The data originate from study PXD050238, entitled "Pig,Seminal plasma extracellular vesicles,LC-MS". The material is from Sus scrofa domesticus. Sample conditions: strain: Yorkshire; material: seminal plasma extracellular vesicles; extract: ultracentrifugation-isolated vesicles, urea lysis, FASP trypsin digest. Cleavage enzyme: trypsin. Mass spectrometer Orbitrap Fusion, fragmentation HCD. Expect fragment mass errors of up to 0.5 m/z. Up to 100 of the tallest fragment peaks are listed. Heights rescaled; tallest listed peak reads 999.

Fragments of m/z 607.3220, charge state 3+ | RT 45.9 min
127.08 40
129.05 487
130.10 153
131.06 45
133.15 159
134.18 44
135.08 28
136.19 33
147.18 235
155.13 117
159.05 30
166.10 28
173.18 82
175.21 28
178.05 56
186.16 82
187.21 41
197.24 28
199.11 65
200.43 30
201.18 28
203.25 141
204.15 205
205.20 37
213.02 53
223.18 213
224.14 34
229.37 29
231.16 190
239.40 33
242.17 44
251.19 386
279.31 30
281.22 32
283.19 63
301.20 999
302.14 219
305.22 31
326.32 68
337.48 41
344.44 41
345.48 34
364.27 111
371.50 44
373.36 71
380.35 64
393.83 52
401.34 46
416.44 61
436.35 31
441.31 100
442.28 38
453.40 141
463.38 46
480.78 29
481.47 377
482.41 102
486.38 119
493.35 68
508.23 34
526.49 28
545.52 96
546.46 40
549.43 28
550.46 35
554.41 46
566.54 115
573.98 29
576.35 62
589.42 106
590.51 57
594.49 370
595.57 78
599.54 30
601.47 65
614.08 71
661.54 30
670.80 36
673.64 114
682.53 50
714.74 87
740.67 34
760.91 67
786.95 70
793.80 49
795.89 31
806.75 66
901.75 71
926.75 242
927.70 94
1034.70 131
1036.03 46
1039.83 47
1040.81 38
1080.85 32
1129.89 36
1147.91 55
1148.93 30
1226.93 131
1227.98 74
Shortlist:
1. TELHIPDLDLKEDPGK (almost certain, 99%)
Modified residues: none
Precursor mass error: +4.3 ppm
Matched intensity: 47%
Backbone bonds with an ion: 11 of 15
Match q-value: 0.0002
From protein: Basigin (BSG, A0A0B8RT65)
Protein's organism: Sus scrofa
Neutral mass: 1818.944 Da
Stretches of unproven order: T1-E2, P6-D9
Peaks accounted for:
301.20	y(3)
129.05	y(1)-H2O
481.47	b(4)
594.49	b(5)
147.18	y(1)
204.15	y(2)
231.16	b(2)
203.25	a(2)
453.40	a(4)
1034.70	b(9)
1226.93	y(11)
566.54	a(5)
673.64	y(6)
482.41	b(4) 13C
545.52	y(5)
186.16	y(2)-H2O
595.57	b(5) 13C
1227.98	y(11) 13C
614.08	y(11) 2+
326.32	b(3)-H2O
416.44	y(4)
344.44	b(3)
546.46	y(5) 13C